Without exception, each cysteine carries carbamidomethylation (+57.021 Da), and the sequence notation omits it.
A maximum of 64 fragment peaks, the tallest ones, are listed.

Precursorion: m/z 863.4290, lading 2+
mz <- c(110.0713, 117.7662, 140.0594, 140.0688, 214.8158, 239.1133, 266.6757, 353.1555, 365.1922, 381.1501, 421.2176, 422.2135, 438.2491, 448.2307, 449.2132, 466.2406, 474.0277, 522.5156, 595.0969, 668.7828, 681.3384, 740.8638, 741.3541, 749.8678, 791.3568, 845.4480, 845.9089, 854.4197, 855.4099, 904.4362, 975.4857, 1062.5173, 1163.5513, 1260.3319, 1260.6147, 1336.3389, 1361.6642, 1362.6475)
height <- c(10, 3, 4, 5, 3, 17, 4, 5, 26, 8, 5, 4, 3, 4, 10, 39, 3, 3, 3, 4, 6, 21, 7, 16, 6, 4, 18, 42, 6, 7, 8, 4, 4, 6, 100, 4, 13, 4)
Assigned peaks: 1260.6147: y13+, 854.4197: p-H2O++, 466.2406: b4+, 365.1922: b3+, 740.8638: y15-H2O++, 239.1133: internal HT, 749.8678: y15++, 1361.6642: y14+, 110.0713: imm H, 449.2132: b4-NH3+, 975.4857: y10+, 741.3541: y15-NH3++, 791.3568: y8+, 681.3384: y14++, 353.1555: internal NHT, 1163.5513: y12+, 1062.5173: y11+, 448.2307: b4-H2O+, 438.2491: a4+
First choice: LNHTPTSALSGEQSAGR
Reliability: 0.99
Modifications: none | Formula: C70H116N24O27 | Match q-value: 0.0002 | Neutral mass: 1724.843 Da | Stretches of unproven order: L1-N2, A8-L9, S10-R17

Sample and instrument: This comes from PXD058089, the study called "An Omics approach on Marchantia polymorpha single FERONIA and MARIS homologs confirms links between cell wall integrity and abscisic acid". The sample material stems from Marchantia polymorpha. Experimental condition: run type: fraction series; material: thallus with rhizoids; pooled conditions: Tak-1, Tak-2, Mpfer-1, Mpmri-1; extract: strong cation exchange fractionation; fraction: SCX fraction 8. Digested with trypsin. Spectra from Q Exactive Plus, fragmentation method HCD.